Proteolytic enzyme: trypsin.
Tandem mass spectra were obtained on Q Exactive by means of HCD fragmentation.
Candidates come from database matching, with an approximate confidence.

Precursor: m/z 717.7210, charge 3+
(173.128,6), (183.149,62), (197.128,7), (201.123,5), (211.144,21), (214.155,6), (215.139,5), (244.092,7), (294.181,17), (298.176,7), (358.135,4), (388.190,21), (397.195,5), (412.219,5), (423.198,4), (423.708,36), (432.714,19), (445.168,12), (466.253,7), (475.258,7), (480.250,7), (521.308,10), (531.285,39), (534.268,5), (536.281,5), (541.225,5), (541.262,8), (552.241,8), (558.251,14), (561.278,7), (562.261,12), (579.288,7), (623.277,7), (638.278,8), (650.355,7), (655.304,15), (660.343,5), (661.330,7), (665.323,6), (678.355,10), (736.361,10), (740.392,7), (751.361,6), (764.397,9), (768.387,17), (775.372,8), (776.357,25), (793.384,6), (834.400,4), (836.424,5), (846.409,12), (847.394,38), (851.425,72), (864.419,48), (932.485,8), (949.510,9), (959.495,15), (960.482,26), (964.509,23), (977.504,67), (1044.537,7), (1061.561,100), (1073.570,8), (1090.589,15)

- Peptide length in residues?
  Residue count: 19.

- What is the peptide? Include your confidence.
  QLAEHVDALIPISNENIFK
Reliability: firm

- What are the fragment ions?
  y2 = 294.181 | y4 = 521.308 | y5 = 650.355 | y6 = 764.397 | y7 = 851.425 | y8 = 964.509 | y9 = 1061.561 | y9++ = 531.285 | b5 = 579.288 | b6 = 678.355 | b7 = 793.384 | b7++ = 397.195 | b8 = 864.419 | b8++ = 432.714 | b9 = 977.504 | b10 = 1090.589 | y7-NH3 = 834.400 | y9-NH3 = 1044.537 | b5-H2O = 561.278 | b5-NH3 = 562.261 | b6-H2O = 660.343 | b6-NH3 = 661.330 | b7-H2O = 775.372 | b7-NH3 = 776.357 | b7-H2O++ = 388.190 | b8-H2O = 846.409 | b8-NH3 = 847.394 | b8-H2O++ = 423.708 | b9-H2O = 959.495 | b9-NH3 = 960.482 | b9-H2O++ = 480.250 | b10-NH3 = 1073.570 | a2 = 214.155 | a8 = 836.424 | a9 = 949.510 | internal IS-CO = 173.128 | internal IP-CO = 183.149 | internal IS = 201.123 | internal IP = 211.144 | internal NE = 244.092 | internal PIS = 298.176 | internal NEN = 358.135 | internal PISN = 412.219 | internal HVDA = 423.198 | internal SNEN = 445.168 | internal PISNE = 541.262 | internal PISNEN = 655.304

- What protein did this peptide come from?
  Cell division protein FtsZ (ftsZ, B5Y8D3, Coprothermobacter proteolyticus), residues 156 to 174.